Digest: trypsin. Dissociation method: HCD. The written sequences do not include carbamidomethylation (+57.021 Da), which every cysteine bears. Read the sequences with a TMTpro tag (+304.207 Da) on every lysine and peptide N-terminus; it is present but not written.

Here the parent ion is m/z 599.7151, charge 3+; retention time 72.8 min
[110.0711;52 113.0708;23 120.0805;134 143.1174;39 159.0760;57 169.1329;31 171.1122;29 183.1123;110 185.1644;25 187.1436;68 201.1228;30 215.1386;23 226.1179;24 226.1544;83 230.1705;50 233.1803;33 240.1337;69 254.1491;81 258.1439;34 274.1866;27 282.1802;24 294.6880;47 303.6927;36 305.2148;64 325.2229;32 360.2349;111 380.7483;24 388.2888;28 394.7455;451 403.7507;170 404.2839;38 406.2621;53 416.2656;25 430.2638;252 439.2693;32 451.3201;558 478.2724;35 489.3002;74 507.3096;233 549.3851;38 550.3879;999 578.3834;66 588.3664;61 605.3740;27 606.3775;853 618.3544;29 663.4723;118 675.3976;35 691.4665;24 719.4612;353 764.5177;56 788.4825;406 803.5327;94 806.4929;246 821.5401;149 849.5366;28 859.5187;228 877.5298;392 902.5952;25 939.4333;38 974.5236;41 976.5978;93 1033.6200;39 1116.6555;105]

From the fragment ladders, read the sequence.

The precursor sits at m/z 599.7151 with charge 3+, so the neutral mass is 1796.123 Da.

y series | from C-terminus | start H2O + H+ (19.018):
y1 451.3201: +432.3023 = K(+304.21)
y2 550.3879: +99.0678 = V
y3 663.4723: +113.0844 = L/I
y4 764.5177: +101.0454 = T
y5 821.5401: +57.0224 = G
Gap from the last y ion to MH+: 975.59 = a stretch that the mass alone does not identify

The b series goes from the N-terminus, and its starting value is a proton (1.007):
b1 406.2621: +405.2548 = T with the terminal +304.21
b2 507.3096: +101.0475 = T
b3 606.3775: +99.0679 = V
b4 719.4612: +113.0837 = L/I
b5 806.4929: +87.0317 = S
b6 877.5298: +71.0369 = A
b7 976.5978: +99.0680 = V
b8 1033.6200: +57.0222 = G

TTVISAVGTIVK, calculated mass 1796.127 Da, is the peptide that was matched. The ladders do not distinguish L from I.

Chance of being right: 0.99
What each peak is: 451.3201 is y1, 550.3879 is y2, 663.4723 is y3, 764.5177 is y4, 821.5401 is y5, 406.2621 is b1, 507.3096 is b2, 606.3775 is b3, 719.4612 is b4, 806.4929 is b5, 877.5298 is b6, 976.5978 is b7, 1033.6200 is b8, 803.5327 is y5-H2O, 902.5952 is y6-H2O, 489.3002 is b2-H2O, 588.3664 is b3-H2O, 788.4825 is b5-H2O, 859.5187 is b6-H2O, 1116.6555 is b9-H2O, 578.3834 is a3, 691.4665 is a4, 849.5366 is a6, 143.1174 is internal AV-CO, 159.0760 is internal SA, 171.1122 is internal AV, 183.1123 is internal TV-H2O, 187.1436 is internal TI-CO, 201.1228 is internal TV, 215.1386 is internal TI, 240.1337 is internal SAV-H2O, 258.1439 is internal SAV, 305.2148 is intact tag